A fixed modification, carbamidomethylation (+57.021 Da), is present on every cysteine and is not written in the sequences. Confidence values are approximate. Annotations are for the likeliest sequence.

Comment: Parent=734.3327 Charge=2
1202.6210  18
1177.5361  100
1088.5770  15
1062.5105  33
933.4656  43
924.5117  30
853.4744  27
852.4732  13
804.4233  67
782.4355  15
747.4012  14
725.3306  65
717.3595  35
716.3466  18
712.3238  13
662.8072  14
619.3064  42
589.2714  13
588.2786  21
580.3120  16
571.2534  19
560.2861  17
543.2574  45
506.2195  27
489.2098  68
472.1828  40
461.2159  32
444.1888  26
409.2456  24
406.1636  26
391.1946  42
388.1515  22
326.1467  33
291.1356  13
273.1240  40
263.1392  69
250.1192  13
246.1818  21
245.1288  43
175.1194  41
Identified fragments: 1177.54 [y(10)+], 263.14 [a(2)+], 804.42 [y(7)+], 725.33 [prec-H2O++], 933.47 [y(8)+], 391.19 [y(3)+], 619.31 [y(5)+], 175.12 [y(1)+], 273.12 [b(2)-H2O+], 1062.51 [y(9)+], 506.22 [y(4)+], 406.16 [b(3)+], 388.15 [b(3)-H2O+], 662.81 [y(11)++], 747.40 [y(6)+], 589.27 [y(10)++], 291.14 [b(2)+]
Best match: (+42.01)-TFDEEGKIDSER, probable
Modifications: acetylation on the N-terminus
Molecular formula: C61H94N16O26
Calculated monoisotopic mass: 1466.6525 Da
Cleavages seen: 10 of 11
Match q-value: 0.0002
Protein's organism: Bombyx mori

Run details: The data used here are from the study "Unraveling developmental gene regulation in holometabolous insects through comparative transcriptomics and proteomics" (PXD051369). Taxonomy: Bombyx mori. enzyme=trypsin. The spectra come from Orbitrap Exploris 480, and fragmentation was by HCD.